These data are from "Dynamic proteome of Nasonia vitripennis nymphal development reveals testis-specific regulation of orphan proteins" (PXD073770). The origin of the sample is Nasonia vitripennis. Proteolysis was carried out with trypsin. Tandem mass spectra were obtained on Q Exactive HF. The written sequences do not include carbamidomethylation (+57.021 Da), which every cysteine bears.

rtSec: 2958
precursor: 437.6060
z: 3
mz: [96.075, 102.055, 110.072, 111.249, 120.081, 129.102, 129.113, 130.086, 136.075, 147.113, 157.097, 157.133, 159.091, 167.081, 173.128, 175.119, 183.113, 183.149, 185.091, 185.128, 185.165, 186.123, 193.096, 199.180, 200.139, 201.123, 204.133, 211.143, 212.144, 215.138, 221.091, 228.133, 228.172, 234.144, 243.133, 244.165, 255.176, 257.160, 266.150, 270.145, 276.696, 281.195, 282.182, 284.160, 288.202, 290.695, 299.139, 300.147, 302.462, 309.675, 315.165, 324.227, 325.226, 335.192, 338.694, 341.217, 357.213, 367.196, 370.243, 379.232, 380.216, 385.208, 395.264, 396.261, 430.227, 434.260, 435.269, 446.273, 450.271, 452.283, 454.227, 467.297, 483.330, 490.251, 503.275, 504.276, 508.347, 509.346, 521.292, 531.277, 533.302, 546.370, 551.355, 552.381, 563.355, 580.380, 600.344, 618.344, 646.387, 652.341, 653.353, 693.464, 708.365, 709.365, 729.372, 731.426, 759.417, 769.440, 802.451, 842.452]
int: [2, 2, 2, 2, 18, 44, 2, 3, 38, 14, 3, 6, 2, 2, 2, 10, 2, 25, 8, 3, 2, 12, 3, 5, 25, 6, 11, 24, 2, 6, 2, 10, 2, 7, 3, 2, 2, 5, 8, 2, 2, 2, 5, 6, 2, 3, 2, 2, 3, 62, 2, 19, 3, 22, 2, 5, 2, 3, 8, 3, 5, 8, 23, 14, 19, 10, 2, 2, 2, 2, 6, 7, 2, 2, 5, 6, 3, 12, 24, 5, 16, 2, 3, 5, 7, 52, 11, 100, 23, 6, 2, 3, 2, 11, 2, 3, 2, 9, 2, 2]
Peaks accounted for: {"147.11": "y1+ +K", "234.14": "y2+ +S", "335.19": "y3+ +T", "434.26": "y4+ +V", "521.29": "y5+ +S", "618.34": "y6+ +P", "309.68": "y6++", "731.43": "y7+ +L", "186.12": "b2+ +GK", "396.26": "b4+ +PI", "509.35": "b5+ +I", "255.18": "b5++", "580.38": "b6+ +A", "290.70": "b6++", "693.46": "b7+ +L", "129.10": "y1-H2O+", "130.09": "y1-NH3+", "357.21": "y7-H2O++", "266.15": "b3-NH3+", "379.23": "b4-NH3+", "282.18": "b6-NH3++", "157.10": "internal PS-CO", "157.13": "internal IA-CO", "167.08": "internal PS-H2O", "173.13": "internal VT-CO", "183.11": "internal VT-H2O", "183.15": "internal PI-CO", "185.09": "internal PS", "185.13": "internal IA", "201.12": "internal VT", "211.14": "internal PI", "284.16": "internal PSV", "324.23": "internal PII", "385.21": "internal PSVT", "395.26": "internal PIIA", "508.35": "internal PIIAL", "212.14": "internal PI M+1"}
Hits:
- GKPIIALPSVTSK	0.99
Mods: none; Formula: C60H107N15O17; Monoisotopic mass: 1309.7969 Da; Precursor error: -0.6 ppm; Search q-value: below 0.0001; From protein: Acetyl-CoA hydrolase (100116975, A0A7M7G6J4); Species: Nasonia vitripennis; Order not fixed by the main ion series: G1-K2, P3-I4